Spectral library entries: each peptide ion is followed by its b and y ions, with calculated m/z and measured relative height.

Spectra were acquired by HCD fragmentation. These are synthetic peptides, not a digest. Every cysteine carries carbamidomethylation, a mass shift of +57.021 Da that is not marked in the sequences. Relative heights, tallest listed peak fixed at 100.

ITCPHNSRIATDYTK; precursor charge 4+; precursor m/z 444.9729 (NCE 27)
147.113 <7> "y1", 215.139 <5> "b2", 248.160 <2> "y2", 411.224 <6> "y3", 435.890 <10> "y11^3+"
468.241 <17> "y12^3+", 521.584 <22> "y13^3+", 527.780 <2> "y9^2+", 555.267 <47> "y14^3+", 584.801 <5> "y10^2+"
627.298 <4> "y5", 653.331 <9> "y11^2+", 683.830 <2> "b12^2+", 701.857 <100> "y12^2+"

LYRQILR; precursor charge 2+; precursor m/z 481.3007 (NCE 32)
175.119 <100> "y1", 277.155 <7> "b2", 281.161 <4> "b4^2+", 288.203 <11> "y2", 337.703 <4> "b5^2+"
343.227 <12> "y5^2+", 401.287 <10> "y3", 424.759 <13> "y6^2+", 433.256 <18> "b3", 529.346 <37> "y4"
561.314 <14> "b4", 674.398 <43> "b5", 685.447 <2> "y5", 787.482 <55> "b6"

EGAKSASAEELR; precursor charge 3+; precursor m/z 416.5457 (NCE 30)
175.119 <59> "y1", 187.071 <2> "b2", 288.203 <63> "y2", 309.166 <2> "y5^2+", 417.246 <100> "y3"
495.764 <3> "y9^2+", 544.273 <1> "b6", 546.288 <87> "y4", 559.794 <5> "y11^2+", 617.325 <39> "y5"
631.305 <4> "b7", 702.342 <2> "b8", 704.357 <12> "y6", 775.394 <2> "y7", 862.427 <5> "y8"

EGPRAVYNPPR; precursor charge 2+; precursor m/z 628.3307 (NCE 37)
175.119 <15> "y1", 187.071 <1> "b2", 272.172 <6> "y2", 369.224 <31> "y3", 373.203 <1> "y6^2+"
440.225 <4> "b4", 444.222 <3> "b8^2+", 483.267 <12> "y4", 511.262 <2> "b5", 535.299 <4> "y9^2+"
563.809 <100> "y10^2+", 610.331 <8> "b6", 646.331 <29> "y5", 745.399 <24> "y6", 773.394 <12> "b7"
816.436 <30> "y7", 887.437 <45> "b8", 984.490 <2> "b9", 1081.542 <3> "b10"